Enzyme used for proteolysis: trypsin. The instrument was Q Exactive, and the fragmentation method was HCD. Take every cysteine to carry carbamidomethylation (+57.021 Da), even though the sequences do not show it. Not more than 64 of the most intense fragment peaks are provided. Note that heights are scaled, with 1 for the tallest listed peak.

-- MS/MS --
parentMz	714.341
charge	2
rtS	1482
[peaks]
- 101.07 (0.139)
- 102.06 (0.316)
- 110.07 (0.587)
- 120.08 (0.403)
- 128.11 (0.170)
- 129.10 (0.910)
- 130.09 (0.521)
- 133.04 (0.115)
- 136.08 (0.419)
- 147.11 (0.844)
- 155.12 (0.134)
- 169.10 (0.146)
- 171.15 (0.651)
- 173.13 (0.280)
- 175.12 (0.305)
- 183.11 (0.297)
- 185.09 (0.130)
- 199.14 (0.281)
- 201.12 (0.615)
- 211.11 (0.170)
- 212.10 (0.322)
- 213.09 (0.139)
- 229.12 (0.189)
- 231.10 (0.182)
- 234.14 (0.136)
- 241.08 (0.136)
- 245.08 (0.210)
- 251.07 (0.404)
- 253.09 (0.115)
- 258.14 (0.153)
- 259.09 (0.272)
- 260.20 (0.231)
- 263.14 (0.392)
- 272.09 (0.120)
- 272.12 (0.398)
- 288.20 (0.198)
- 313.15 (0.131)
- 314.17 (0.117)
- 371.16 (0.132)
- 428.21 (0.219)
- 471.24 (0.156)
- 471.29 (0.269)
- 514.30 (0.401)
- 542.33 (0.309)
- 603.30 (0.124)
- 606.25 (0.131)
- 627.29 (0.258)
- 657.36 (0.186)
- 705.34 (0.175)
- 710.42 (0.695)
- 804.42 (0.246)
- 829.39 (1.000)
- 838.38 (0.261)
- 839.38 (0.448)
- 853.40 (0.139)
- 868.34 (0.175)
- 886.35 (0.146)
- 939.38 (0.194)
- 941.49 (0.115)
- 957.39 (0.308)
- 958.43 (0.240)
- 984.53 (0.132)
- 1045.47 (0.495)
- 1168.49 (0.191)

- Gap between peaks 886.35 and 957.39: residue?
  The residue matching the gap of 71.04 is alanine (A), residue mass 71.04.

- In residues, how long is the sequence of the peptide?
  12 residues in total.

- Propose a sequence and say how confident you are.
  EELDHFDAPNIK
Conf.: 0.99

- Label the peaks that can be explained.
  {"a1": 102.06, "immonium H": 110.07, "immonium F": 120.08, "y1-H2O": 129.10, "y1-NH3": 130.09, "y1": 147.11, "a2": 231.10, "b2-H2O": 241.08, "b2": 259.09, "y2": 260.20, "y8^2": 471.24, "y4": 471.29, "y5": 542.33, "b5-H2O": 606.25, "y6": 657.36, "p-H2O^2": 705.34, "y7": 804.42, "b7-H2O": 868.34, "b7": 886.35, "b8-H2O": 939.38, "y8": 941.49, "b8": 957.39, "b10": 1168.49}

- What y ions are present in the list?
  y1, y2, y4, y5, y6, y7 and y8.

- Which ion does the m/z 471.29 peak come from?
  The peak at m/z 471.29 is y4: the last 4 residues (PNIK), charge 1+.

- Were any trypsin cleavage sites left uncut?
  No site was missed.